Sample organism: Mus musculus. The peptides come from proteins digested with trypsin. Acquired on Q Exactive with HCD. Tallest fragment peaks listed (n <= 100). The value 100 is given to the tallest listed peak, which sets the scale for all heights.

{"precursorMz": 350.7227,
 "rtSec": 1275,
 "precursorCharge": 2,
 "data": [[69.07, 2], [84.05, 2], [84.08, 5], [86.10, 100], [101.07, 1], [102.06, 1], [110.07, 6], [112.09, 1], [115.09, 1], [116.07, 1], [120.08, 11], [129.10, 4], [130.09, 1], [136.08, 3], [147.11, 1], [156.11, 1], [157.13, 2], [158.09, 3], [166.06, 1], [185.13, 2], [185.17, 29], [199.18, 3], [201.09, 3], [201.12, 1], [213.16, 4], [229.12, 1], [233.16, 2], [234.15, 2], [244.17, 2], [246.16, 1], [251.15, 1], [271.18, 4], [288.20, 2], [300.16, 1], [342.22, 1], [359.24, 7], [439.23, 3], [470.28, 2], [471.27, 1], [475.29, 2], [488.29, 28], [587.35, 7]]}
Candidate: LGASKPK [likely]
Neutral mass: 699.431 Da
Explained peaks: imm L/I at 86.10, y6 at 587.35, imm K-NH3 at 84.08, y1-H2O at 129.10, y2 at 244.17, y1 at 147.11, y1-NH3 at 130.09